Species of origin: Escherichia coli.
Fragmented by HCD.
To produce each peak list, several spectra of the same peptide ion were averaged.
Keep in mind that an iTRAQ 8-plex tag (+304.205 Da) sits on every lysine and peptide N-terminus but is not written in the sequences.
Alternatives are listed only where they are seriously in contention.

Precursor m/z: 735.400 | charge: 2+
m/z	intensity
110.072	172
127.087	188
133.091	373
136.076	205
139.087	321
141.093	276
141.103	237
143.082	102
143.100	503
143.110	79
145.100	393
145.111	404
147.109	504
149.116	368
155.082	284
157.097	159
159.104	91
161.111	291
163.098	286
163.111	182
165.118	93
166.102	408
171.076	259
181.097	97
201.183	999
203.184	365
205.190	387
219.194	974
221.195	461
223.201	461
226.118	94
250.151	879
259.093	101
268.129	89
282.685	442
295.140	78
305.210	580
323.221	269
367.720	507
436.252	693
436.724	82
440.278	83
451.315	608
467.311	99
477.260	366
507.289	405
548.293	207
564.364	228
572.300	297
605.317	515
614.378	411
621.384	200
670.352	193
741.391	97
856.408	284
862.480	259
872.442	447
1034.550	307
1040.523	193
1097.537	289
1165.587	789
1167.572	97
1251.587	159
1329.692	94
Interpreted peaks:
y1 +K	451.315
y2 +Y	614.378
y6	1034.550
b1 +M	436.252
b2 +A	507.289
b3 +Y	670.352
b4 +A	741.391
b5 +D	856.408
Imm-Y	136.076
whole tag	305.210
Peptide: MAYADYK (confidence 99%)
Calculated mass: 1468.7846 Da | Explained intensity: 19% | Cleavages seen: 6 of 6 | Protein: Lysine--tRNA ligase (lysS, P0A8N3) | Protein positions: 282-288 | Organism: Escherichia coli | Stretches of unproven order: none